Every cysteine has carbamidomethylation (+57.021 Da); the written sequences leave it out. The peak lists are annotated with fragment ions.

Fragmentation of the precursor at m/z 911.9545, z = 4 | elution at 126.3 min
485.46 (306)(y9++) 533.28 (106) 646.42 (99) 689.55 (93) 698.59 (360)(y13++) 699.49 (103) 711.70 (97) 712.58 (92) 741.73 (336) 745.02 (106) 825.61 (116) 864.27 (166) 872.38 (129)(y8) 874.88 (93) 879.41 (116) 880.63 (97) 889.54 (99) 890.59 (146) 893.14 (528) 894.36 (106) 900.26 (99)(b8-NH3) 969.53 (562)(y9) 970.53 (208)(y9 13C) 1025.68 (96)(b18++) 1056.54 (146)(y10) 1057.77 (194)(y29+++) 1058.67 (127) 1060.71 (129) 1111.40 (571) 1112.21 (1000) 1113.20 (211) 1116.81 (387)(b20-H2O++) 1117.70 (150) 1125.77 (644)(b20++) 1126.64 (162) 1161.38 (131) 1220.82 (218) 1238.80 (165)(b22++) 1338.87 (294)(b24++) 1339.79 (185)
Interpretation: VMDENDNVPICPPRDPTVSIPELSPPGTEVTRL - 60% or something else - 40%
Measured neutral mass: 3643.789 Da

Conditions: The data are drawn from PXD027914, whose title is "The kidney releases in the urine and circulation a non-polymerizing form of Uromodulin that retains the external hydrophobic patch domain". The origin of the sample is Homo sapiens. Recorded for this sample: method: Orbitrap Fusion Lumos, chymotrypsin digest, CID. Cleaved with chymotrypsin. The method of fragmentation was CID. Fragment masses are of low resolution, good to about 0.5 m/z.